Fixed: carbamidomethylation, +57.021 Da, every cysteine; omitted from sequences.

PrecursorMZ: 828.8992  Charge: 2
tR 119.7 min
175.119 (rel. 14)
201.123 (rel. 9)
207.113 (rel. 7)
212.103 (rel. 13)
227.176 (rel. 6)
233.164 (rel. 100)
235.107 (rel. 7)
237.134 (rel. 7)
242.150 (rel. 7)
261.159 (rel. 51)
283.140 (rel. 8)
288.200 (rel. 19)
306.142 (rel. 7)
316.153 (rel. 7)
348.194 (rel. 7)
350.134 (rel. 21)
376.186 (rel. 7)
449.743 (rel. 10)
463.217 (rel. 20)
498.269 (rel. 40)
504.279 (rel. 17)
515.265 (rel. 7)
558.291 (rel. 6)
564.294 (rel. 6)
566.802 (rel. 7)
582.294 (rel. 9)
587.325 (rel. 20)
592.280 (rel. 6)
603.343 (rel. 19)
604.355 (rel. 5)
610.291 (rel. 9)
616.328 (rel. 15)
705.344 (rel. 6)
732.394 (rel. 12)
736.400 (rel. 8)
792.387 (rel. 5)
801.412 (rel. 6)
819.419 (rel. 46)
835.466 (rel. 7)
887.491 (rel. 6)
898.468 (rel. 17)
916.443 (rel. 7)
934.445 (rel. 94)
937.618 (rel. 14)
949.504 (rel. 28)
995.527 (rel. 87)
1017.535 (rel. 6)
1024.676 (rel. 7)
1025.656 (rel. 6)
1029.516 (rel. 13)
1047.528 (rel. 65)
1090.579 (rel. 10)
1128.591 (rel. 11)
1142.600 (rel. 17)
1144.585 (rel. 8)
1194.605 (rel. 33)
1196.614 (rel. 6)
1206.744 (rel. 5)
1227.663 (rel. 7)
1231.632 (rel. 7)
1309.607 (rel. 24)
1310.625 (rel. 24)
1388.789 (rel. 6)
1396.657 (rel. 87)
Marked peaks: 175.119 (y1 +R) | 288.200 (y2 +L) | 504.279 (y4 +SE) | 603.343 (y5 +V) | 732.394 (y6 +E) | 819.419 (y7 +S) | 934.445 (y8 +D) | 1047.528 (y9 +L) | 1194.605 (y10 +F) | 1309.607 (y11 +D) | 1396.657 (y12 +S) | 261.159 (b2 +FL) | 348.194 (b3 +S) | 463.217 (b4 +D) | 610.291 (b5 +F) | 801.412 (y7-H2O) | 916.443 (y8-H2O) | 1029.516 (y9-H2O) | 515.265 (y9-H2O++) | 592.280 (b5-H2O) | 233.164 (a2) | 582.294 (a5) | 201.123 (int LS) | 350.134 (int SDF) | 376.186 (int DFL)
Best candidate: FLSDFLDSEVSELR (90%)
PTMs: none | Theoretical neutral mass: 1655.8043 Da | Error: -12.3 ppm | Explained intensity: 60% | Bond coverage: 11 of 13 | Neutral mass: 1655.784 Da | Residues whose order the peaks leave open: F1-L2, S11-E12
Further peaks fit a co-eluting peptide: VHLTGIDVNPNALFPPVDFPAPR (3+, m/z 829.44): 237.134 (b2) | 587.325 (y5) | 736.400 (b7) | 835.466 (b8) | 949.504 (b9) | 995.527 (y9) | 1142.600 (y10)

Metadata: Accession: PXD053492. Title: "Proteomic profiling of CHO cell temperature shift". The sample was obtained from Cricetulus griseus. The sample: strain: CHO-K1 (monoclonal antibody producing); material: cells; medium: SFM-II; treatment: temperature shift to 31 °C. For digestion, trypsin was used. Note that the data were acquired on Orbitrap Eclipse with HCD fragmentation.